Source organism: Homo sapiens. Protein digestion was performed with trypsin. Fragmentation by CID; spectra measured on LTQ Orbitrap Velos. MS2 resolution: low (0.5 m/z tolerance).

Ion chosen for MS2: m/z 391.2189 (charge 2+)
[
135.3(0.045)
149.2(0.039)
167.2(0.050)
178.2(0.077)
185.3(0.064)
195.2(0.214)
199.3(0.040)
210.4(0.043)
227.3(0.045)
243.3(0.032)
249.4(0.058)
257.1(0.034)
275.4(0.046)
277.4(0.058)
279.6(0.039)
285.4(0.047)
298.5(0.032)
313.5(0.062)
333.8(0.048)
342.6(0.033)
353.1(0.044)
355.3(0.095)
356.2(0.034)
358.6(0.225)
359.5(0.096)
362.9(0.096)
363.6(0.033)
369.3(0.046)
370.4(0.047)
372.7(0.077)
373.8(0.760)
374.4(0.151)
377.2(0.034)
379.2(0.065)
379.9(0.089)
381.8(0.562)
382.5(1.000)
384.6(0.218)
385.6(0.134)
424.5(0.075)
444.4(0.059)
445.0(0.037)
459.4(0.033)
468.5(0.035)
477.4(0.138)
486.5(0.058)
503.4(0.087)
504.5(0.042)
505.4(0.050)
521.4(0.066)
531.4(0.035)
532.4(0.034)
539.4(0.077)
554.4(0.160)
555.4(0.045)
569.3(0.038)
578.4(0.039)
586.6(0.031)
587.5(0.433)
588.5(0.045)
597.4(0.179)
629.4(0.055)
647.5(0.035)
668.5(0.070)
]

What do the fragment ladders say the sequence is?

The precursor, m/z 391.2189 with charge state 2+, has neutral mass 780.423 Da.

Take water plus a proton (19.018) as the start and read the y series from the C-terminus:
y(n) 210.4: +191.4 = an unassigned stretch
y(n) 424.5: +214.1 = a gap that could be D + V, or L/I + T
y(n) 587.5: +163.0 = Y
Taking the last y ion from MH+ leaves 193.9 = a gap that could be G + H, or P + P

The b series is read from the N-terminus and starts from a proton (1.007):
b2 195.2: +194.2 = a gap that could be G + H, or P + P
b4 459.4: +264.2 = a gap that could be T + Y
b6 629.4: +170.0 = a gap that could be A + V, or G + L/I
Step from the final b ion to the whole peptide (MH+ - H2O): 134.0 = an unassigned stretch

Across the two ladders, b 459.4 to the complement of y 424.5: 101.5 = T
Across the two ladders, b 459.4 to the complement of y 210.4: 112.6 = L/I
Across the two ladders, b 629.4 to the complement of y 210.4: 57.4 = G

From these steps alone: [194.2]YTLG[134.0]. Each L may be isoleucine.

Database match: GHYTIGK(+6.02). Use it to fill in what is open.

GH accounts for the 194.2 gap (calc. 194.080).
K(+6.02) accounts for the 134.0 gap (calc. 134.115).
Total: 780.423 Da calculated, 780.423 Da from the precursor.

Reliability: almost certain
Fragment annotation:
| m/z | ion |
|---|---|
| 210.4 | y2 |
| 424.5 | y4 |
| 587.5 | y5 |
| 362.9 | y6(2+) |
| 195.2 | b2 |
| 459.4 | b4 |
| 629.4 | b6 |
| 135.3 | y1-H2O |
| 554.4 | b5-H2O |
| 167.2 | a2 |
| 382.5 | parent-H2O(2+) |
| 555.4 | b5-H2O isotope |
| 588.5 | y5 isotope |